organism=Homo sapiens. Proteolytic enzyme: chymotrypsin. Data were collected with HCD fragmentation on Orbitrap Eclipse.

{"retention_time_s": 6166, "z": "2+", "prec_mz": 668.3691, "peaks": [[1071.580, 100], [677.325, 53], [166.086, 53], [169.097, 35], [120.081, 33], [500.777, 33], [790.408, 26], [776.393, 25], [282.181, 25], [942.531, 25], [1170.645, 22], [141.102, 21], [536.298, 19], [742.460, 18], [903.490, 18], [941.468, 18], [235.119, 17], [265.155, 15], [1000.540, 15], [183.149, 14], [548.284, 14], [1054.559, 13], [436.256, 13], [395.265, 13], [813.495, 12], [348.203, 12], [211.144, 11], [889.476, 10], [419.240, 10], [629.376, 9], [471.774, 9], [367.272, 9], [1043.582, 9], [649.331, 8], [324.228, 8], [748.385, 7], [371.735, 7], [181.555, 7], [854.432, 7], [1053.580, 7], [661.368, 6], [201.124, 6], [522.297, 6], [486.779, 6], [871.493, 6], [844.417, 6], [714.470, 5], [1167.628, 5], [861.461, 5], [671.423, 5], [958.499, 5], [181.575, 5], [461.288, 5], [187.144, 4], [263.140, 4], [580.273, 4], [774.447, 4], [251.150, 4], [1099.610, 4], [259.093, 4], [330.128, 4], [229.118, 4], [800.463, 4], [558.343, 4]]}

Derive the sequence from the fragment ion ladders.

Given a precursor m/z of 668.3691 and a charge of 2+, the neutral mass equals 1334.724 Da.

y fragments, read from the C-terminus, starting with one water and one proton (19.018):
y1 166.086: +147.068 = F
y2 265.155: +99.069 = V
y 844.417: +579.262 = residues not identified by this step
y 941.468: +97.051 = P
y 1054.559: +113.091 = L/I
y 1167.628: +113.069 = L/I
What remains between the final y ion and the whole peptide (MH+)? 168.10 = perhaps A + P (order unknown)

b series, read from the N-terminus, starting from a proton (1.007):
b2 169.097: +168.090 = perhaps A + P (order unknown)
b3 282.181: +113.084 = L/I
b4 395.265: +113.084 = L/I
b6 629.376: +234.111 = perhaps A + Y, or F + S, or H + P (order unknown)
b7 742.460: +113.084 = L/I
b8 813.495: +71.035 = A
b9 942.531: +129.036 = E
b10 1071.580: +129.049 = E
b11 1170.645: +99.065 = V
Going from the last b ion to the whole peptide (MH+ minus water): 147.08 = F

b 629.376 plus y 844.417 differs from the neutral mass plus two protons by 137.05 = H

These steps get as far as (168.090 Da)LLPHLAEEVF, leaving the gaps open. Read L as L or I.

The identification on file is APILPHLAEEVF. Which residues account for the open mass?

Gap 168.090 -> AP (168.090)
Whole peptide: calculated 1334.723 Da, measured 1334.724.

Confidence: near certain
Peaks accounted for:
imm. F: 120.081
a2: 141.102
y1: 166.086
b2: 169.097
PI-CO internal: 183.149
EV-CO internal: 201.124
PI internal: 211.144
EV internal: 229.118
PH internal: 235.119
HL internal: 251.150
EE internal: 259.093
y2: 265.155
b3: 282.181
PIL internal: 324.228
AEE internal: 330.128
LPH internal: 348.203
a4: 367.272
b7++: 371.735
b4: 395.265
PHLA internal: 419.240
ILPH internal: 461.288
b9++: 471.774
b10++: 536.298
PHLAE internal: 548.284
PILPH internal: 558.343
b6: 629.376
PILPHL internal: 671.423
PHLAEE internal: 677.325
a7: 714.470
b7: 742.460
b8: 813.495
y7: 844.417
y8: 941.468
b9: 942.531
a10: 1043.582
b10-H2O: 1053.580
y9: 1054.559
b10: 1071.580
y10: 1167.628
b11: 1170.645